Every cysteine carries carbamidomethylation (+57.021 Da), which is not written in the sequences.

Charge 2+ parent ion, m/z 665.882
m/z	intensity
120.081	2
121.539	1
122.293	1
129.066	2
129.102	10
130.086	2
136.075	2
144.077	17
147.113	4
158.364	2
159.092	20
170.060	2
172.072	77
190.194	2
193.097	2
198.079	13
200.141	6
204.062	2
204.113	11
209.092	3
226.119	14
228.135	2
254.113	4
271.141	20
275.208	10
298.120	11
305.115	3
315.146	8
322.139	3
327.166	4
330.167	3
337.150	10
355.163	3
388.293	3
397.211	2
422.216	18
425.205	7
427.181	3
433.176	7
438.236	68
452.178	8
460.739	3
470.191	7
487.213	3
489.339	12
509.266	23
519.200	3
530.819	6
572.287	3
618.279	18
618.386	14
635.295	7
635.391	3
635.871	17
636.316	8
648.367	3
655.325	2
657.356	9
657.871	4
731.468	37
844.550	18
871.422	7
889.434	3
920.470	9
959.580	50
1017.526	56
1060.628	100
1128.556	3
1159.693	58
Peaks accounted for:
147.113	y1 +K
275.208	y2 +K
388.293	y3 +L
489.339	y4 +T
618.386	y5 +E
731.468	y6 +I
844.550	y7 +I
959.580	y8 +D
1060.628	y9 +T
530.819	y9(2+)
1159.693	y10 +V
172.072	b1 +(carb)-Q
271.141	b2 +V
487.213	b4 +TD
129.102	y1-H2O
130.086	y1-NH3
254.113	b2-NH3
355.163	b3-NH3
470.191	b4-NH3
144.077	a1
330.167	internal-TDI
Possible peptides:
- (carb)-QVTDIIETLKK 85%
Modifications: carbamylation on the N-terminus
Formula: C58H103N15O20
Explained intensity: 52%
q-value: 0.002
Measured neutral mass: 1329.749 Da
Order taken from the database: none

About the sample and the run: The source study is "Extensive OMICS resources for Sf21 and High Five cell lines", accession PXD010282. Organisms in this study: Spodoptera frugiperda and Trichoplusia ni. Sample conditions: strain: High Five; material: cells; extract: tryptic peptides, high pH reversed-phase prefractionated; method: MaxQuant Andromeda peak list, HCD FTMS. Peptides were produced with trypsin as the protease. The peak lists were processed by MaxQuant, which moves fragments of known charge to their 1+ m/z.